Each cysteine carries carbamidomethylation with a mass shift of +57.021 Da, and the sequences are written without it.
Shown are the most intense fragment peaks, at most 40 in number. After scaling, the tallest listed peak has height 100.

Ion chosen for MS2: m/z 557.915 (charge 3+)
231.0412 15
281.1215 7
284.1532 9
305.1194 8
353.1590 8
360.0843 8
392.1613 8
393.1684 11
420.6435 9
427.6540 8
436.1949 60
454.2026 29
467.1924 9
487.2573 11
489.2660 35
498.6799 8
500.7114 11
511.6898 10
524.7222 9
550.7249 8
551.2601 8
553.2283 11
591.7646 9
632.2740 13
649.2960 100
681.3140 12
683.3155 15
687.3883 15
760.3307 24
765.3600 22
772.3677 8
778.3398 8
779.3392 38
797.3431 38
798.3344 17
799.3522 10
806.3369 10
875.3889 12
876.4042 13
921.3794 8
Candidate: HSQTIDDPQ[+0.9840]CPSGTK
Conf.: almost certain
Modifications: deamidation on Q9
Formula: C67H106N20O28S
Calculated mass: 1670.7206 Da
Intensity explained: 57%
Backbone bonds with an ion: 7 of 14
Organism: Homo sapiens
Measured neutral mass: 1670.723 Da
Residues the ladder does not order: H1-Q3, P11-K15
Identified fragments:
649.30: y6
436.19: b4-H2O
779.34: b7-H2O
797.34: b7
489.27: y5
454.20: b4
760.33: y7-H2O
632.27: y6-NH3
875.39: y8
553.23: y10(2+)
284.15: b5(2+)
778.34: y7
353.16: b3

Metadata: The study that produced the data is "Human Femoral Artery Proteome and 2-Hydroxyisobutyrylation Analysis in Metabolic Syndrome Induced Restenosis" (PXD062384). The sample was sourced from Homo sapiens. The proteins had been digested by trypsin. Spectra from timsTOF Pro. Fragment m/z values are singly charged equivalents where a charge could be assigned, and as recorded otherwise.